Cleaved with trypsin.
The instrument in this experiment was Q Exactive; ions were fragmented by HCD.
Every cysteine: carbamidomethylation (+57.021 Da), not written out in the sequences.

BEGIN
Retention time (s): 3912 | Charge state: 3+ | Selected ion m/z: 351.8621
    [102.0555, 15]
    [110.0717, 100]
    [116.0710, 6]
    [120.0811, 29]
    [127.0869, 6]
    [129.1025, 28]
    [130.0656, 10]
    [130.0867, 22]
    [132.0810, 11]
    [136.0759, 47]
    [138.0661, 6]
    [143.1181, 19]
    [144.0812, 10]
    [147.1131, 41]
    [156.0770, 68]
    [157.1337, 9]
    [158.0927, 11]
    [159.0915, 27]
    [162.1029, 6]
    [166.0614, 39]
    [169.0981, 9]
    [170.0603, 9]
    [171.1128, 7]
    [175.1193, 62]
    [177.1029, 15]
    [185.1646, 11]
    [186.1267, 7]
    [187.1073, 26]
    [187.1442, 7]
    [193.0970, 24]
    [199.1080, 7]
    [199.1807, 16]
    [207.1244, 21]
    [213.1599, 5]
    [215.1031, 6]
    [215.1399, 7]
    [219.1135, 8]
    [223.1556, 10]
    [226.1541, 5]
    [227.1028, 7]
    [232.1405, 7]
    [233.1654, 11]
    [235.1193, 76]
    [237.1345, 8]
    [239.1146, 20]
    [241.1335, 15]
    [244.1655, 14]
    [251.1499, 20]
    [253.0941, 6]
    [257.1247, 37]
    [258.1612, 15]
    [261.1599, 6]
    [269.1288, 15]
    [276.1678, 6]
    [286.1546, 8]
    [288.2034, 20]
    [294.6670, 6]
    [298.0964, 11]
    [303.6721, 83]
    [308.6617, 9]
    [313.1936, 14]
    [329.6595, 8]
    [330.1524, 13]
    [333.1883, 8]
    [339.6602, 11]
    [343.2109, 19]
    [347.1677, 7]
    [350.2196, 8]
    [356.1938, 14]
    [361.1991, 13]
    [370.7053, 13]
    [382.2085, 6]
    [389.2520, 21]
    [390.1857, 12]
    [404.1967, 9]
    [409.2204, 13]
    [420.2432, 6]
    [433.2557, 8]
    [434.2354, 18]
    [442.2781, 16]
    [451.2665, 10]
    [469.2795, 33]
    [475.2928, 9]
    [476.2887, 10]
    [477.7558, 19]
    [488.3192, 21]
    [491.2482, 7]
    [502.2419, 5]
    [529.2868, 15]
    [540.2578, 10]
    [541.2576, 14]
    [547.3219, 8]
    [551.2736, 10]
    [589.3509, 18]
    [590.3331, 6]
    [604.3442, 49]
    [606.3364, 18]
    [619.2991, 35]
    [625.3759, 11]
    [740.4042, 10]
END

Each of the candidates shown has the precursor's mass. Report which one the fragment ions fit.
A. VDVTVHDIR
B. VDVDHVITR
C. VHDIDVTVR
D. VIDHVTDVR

Choose B, VDVDHVITR.

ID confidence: 0.99
Peaks accounted for:
y1: 175.1193
y2: 276.1678
y3: 389.2520
y4: 488.3192
y5: 625.3759
y5^2: 313.1936
y6: 740.4042
y6^2: 370.7053
y7^2: 420.2432
y8^2: 477.7558
b2: 215.1031
y1-17: 158.0927
y2-18: 258.1612
y3-18^2: 186.1267
a2: 187.1073
int. HVI: 350.2196
int. HVIT: 451.2665
imm H: 110.0717